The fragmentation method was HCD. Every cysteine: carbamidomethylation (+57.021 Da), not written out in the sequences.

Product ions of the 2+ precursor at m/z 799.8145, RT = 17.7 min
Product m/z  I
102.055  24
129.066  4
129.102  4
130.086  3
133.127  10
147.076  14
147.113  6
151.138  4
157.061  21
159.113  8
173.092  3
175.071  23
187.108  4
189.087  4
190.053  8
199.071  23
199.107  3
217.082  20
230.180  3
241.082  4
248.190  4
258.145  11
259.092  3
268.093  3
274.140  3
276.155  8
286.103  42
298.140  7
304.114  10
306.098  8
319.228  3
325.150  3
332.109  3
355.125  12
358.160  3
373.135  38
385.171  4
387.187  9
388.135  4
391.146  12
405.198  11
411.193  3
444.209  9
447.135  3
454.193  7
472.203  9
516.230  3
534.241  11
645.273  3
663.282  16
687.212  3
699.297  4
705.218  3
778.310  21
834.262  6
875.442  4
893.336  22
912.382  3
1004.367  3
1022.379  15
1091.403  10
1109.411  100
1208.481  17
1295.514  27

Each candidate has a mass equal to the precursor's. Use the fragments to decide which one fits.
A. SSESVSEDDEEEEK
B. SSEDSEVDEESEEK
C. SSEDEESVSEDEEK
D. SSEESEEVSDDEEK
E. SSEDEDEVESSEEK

It is A, SSESVSEDDEEEEK. Matches (b and y ions) = 14 for A, 6 for B, 6 for C, 6 for D and 6 for E.

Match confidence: 99%
Peak assignments:
E immonium	102.055
y1-18	129.102
y1-17	130.086
a2	147.076
y1	147.113
b2-18	157.061
int SV-28	159.113
b2	175.071
int SV	187.108
int SE-28	189.087
int SE-18	199.071
int SE	217.082
int EE-18	241.082
y2-18	258.145
int EE	259.092
int SVS	274.140
y2	276.155
b3-18	286.103
b3	304.114
int SED	332.109
b4-18	373.135
y3-18	387.187
int EEE	388.135
b4	391.146
y3	405.198
int SEDD	447.135
b5-18	472.203
y4-18	516.230
y4	534.241
y5-18	645.273
y5	663.282
y6	778.310
y7	893.336
y8-18	1004.367
y8	1022.379
y9-18	1091.403
y9	1109.411
y10	1208.481
y11	1295.514